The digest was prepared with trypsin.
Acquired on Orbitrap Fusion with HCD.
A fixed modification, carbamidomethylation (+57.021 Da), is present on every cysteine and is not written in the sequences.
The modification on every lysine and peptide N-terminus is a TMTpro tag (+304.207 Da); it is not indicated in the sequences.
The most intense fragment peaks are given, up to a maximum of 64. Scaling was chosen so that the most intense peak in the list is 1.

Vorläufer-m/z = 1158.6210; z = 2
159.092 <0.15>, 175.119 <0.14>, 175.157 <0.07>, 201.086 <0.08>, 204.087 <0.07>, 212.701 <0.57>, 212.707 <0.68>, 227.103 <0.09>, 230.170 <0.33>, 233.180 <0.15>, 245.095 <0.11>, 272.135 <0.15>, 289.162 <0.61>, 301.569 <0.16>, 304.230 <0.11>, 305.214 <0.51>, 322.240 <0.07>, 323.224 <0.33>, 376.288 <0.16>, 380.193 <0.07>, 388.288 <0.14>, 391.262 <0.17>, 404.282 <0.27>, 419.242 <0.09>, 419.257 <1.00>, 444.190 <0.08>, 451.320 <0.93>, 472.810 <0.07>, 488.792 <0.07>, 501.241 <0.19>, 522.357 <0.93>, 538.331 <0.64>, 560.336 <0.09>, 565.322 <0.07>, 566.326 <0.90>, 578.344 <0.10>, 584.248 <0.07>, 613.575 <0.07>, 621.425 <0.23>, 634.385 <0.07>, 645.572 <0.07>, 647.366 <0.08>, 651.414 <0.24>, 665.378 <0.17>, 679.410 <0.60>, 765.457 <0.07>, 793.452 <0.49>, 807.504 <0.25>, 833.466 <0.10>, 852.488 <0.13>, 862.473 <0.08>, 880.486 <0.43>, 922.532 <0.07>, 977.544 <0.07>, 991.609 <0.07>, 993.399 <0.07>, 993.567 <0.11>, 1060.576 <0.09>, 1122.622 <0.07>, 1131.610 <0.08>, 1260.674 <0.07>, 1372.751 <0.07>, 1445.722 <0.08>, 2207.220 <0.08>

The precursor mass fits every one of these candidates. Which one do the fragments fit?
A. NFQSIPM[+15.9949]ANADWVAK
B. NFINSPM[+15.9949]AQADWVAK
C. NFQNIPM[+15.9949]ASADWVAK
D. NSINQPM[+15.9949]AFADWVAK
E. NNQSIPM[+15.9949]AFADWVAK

B, sequence NFINSPM[+15.9949]AQADWVAK. Matched ions (b and y): 8 for A, 12 for B, 8 for C, 7 for D and 7 for E.

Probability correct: 0.99
Ion assignments:
y1 451.320
y2 522.357
y3 621.425
y4 807.504
y5 922.532
y6 993.567
b1 419.257
b2 566.326
b3 679.410
b4 793.452
b5 880.486
b6 977.544
y10-CH4SO 1372.751
b5-H2O 862.473
b7-CH4SO 1060.576
b8-CH4SO 1131.610
a1 391.262
a2 538.331
a3 651.414
a4 765.457
a5 852.488
int. PM[+15.9949] 245.095
int. PM[+15.9949]AQ 444.190
Imm-W 159.092
whole tag 305.214